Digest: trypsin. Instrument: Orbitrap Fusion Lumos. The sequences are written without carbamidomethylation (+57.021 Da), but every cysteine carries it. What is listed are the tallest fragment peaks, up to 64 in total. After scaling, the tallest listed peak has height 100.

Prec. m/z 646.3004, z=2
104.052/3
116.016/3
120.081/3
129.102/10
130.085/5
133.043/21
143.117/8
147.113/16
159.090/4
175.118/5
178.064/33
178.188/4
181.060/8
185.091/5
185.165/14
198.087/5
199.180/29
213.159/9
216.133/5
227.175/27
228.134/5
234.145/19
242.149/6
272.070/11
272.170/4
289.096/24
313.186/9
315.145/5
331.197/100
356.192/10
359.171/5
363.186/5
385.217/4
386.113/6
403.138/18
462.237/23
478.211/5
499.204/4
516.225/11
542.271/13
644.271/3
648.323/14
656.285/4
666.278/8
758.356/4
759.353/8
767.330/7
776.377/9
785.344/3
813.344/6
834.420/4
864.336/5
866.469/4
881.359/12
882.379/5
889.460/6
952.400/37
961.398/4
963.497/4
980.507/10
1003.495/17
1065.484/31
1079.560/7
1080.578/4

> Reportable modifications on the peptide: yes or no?
None to report.

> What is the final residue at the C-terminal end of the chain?
Lysine, K.

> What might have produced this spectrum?
#1 CQNLQWMPSK - 99%

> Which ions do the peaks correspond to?
y1 = 147.113; y2 = 234.145; y3 = 331.197; y4 = 462.237; y5 = 648.323; y6 = 776.377; y7 = 889.460; y8 = 1003.495; b2 = 289.096; b3 = 403.138; b4 = 516.225; b7 = 961.398; y1-H2O = 129.102; y1-NH3 = 130.085; y2-H2O = 216.133; y3-H2O = 313.186; y6-H2O = 758.356; y6-NH3 = 759.353; b2-NH3 = 272.070; b3-NH3 = 386.113; b6-NH3 = 813.344; a1 = 133.043; int PS = 185.091; int NL = 228.134; int LQ = 242.149; int QW = 315.145; int QNL = 356.192; int NLQW = 542.271; imm. M = 104.052; imm. W = 159.090

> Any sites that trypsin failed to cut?
None present.

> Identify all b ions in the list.
b2, b3, b4 and b7.

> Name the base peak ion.
The ion observed at m/z 331.197 is y3. It represents the last 3 residues (PSK), charge 1+.

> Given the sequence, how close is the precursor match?
Against the calculated m/z of 646.2997, the error is +1.0 ppm.